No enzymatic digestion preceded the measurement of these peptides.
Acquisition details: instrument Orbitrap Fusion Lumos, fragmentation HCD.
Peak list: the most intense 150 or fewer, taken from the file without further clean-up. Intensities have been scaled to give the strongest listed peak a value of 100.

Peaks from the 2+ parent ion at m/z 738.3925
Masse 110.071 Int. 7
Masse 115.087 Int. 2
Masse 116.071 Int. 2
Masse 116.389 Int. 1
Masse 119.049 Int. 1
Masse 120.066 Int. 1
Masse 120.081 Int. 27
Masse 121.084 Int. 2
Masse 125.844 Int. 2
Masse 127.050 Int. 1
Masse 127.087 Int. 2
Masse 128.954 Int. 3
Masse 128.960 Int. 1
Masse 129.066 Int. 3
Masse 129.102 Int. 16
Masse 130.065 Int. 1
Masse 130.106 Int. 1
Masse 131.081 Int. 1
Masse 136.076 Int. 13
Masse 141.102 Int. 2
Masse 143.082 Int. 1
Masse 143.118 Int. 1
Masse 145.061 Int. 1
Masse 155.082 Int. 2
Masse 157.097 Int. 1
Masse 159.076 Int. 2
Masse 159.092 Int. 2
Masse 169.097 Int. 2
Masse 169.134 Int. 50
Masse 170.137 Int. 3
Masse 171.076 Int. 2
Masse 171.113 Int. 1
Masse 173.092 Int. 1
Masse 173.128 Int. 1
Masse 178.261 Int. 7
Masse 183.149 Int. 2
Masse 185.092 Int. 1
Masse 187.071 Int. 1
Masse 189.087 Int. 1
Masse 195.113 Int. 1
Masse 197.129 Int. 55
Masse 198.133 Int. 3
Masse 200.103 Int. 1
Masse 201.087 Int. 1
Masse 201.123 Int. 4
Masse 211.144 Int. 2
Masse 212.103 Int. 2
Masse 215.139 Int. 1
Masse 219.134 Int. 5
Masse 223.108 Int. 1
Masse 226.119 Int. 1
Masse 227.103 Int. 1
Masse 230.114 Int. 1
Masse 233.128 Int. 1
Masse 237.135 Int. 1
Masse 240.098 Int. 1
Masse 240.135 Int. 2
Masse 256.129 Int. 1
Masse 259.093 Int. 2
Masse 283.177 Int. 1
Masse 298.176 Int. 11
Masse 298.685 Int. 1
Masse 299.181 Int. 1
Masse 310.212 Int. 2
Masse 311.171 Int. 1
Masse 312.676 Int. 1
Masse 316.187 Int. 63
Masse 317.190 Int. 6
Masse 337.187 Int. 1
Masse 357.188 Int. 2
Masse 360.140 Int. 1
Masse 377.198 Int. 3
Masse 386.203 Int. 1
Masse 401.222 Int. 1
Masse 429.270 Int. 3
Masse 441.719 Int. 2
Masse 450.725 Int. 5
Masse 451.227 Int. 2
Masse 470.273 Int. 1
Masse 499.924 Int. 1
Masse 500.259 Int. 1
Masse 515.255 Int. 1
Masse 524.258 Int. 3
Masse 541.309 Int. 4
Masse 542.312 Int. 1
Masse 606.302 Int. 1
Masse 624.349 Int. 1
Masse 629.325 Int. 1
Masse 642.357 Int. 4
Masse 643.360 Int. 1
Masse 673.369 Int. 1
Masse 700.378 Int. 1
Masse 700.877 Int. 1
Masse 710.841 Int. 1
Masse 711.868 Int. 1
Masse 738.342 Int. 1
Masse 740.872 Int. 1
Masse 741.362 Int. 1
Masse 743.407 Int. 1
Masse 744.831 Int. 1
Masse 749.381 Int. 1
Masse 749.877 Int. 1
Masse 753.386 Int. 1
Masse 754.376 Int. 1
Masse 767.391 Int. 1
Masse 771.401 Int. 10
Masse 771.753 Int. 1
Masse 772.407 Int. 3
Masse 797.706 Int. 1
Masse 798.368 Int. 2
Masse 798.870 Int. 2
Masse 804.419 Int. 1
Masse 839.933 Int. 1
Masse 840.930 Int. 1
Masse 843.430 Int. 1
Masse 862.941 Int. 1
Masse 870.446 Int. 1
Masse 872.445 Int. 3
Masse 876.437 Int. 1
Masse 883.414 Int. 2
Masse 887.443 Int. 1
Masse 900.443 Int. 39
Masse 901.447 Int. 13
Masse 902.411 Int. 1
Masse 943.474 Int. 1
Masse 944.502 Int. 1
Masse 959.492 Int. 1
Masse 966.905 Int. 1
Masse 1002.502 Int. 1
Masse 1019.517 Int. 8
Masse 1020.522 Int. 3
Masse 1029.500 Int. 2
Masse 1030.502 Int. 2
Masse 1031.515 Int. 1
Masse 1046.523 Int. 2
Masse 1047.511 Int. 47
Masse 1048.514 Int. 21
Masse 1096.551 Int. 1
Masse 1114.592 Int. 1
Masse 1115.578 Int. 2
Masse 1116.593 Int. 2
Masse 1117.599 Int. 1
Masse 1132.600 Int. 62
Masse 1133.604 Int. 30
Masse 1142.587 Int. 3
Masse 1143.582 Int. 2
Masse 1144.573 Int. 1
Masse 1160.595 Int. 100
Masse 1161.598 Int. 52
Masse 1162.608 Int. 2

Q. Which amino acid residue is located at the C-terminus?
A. Threonine, written T.

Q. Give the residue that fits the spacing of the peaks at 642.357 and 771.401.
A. The separation is 129.044, consistent with glutamate (E) at residue mass 129.043.

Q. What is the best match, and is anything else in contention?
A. RAELATEEFLPVT
Conf.: near certain

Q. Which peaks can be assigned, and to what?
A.
y1+	120.07
y2+	219.13
y3+	316.19
y4+	429.27
b3+	357.19
b4+	470.27
b5+	541.31
b6+	642.36
b7+	771.40
b7++	386.20
b8+	900.44
b8++	450.73
b9+	1047.51
b9++	524.26
b10+	1160.60
b11++	629.33
y2-H2O+	201.12
y3-H2O+	298.18
b6-H2O+	624.35
b6-H2O++	312.68
b7-H2O+	753.39
b7-NH3+	754.38
b7-H2O++	377.20
b8-NH3+	883.41
b8-H2O++	441.72
b9-H2O+	1029.50
b9-H2O++	515.26
b10-H2O+	1142.59
a7+	743.41
a8+	872.45
a9+	1019.52
a10+	1132.60
int. AT-H2O	155.08
int. PV-CO	169.13
int. AT	173.09
int. LP-CO	183.15
int. PV	197.13
int. AE	201.09
int. LP	211.14
int. EE	259.09
int. LPV	310.21
int. TEE	360.14
imm. F	120.08
imm. F M+1	121.08
int. PV-CO M+1	170.14
int. PV M+1	198.13
y3-H2O+ M+1	299.18
y3+ M+1	317.19
b8++ M+1	451.23
b5+ M+1	542.31
b6+ M+1	643.36
b7+ M+1	772.41
b8+ M+1	901.45
a9+ M+1	1020.52
b9-H2O+ M+1	1030.50
b9+ M+1	1048.51
a10+ M+1	1133.60
b10-H2O+ M+1	1143.58
b10+ M+1	1161.60
b10+ M+2	1162.61

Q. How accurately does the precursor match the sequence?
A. A theoretical m/z of 738.3907 puts the error at +2.5 ppm.